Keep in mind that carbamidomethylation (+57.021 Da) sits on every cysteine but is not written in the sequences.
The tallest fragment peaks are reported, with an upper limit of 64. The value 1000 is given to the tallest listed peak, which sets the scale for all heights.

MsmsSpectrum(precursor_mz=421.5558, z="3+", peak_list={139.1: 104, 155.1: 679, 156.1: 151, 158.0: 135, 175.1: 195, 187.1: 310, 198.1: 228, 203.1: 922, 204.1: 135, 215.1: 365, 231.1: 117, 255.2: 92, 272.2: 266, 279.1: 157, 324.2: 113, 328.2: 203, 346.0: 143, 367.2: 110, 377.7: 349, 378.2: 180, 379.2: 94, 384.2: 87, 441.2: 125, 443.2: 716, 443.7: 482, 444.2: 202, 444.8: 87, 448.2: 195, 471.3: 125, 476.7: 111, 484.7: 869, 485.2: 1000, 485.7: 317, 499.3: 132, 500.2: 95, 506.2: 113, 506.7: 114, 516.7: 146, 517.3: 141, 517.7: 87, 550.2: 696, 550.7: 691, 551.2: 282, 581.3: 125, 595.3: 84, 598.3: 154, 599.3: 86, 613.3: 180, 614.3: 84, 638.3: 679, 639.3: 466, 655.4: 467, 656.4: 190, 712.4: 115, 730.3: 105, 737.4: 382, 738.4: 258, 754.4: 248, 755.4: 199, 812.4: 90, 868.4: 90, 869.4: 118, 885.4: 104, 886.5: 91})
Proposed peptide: VMM[Oxidation]MVGGLRPR (confidence 0.98)
Mods: oxidation on M3 | Elemental formula: C52H95N17O13S3 | Calculated monoisotopic mass: 1261.6457 Da | Cleavages seen: 7 of 10 | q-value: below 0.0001 | Residues whose order the peaks leave open: V1-M2, G7-R9
Labelled peaks: 203.1 a(2); 443.2 y(8)++; 655.4 y(6); 377.7 y(7)++; 272.2 y(2); 754.4 y(7); 328.2 y(6)++; 175.1 y(1); 656.4 y(6) isotope; 598.3 y(5); 516.7 y(9)++; 158.0 y(1)-NH3; 231.1 b(2); 885.4 y(8); 868.4 y(8)-NH3

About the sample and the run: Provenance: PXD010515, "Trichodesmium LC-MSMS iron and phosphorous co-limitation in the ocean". The sample was sourced from Trichodesmium erythraeum IMS101. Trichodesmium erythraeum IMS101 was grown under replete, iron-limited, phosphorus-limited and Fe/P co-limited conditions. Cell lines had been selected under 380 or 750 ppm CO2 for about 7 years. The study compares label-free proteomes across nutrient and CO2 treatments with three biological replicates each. The sample: strain: IMS101. Digest: trypsin. Run on Orbitrap Fusion. Fragment tolerance: 0.5 m/z.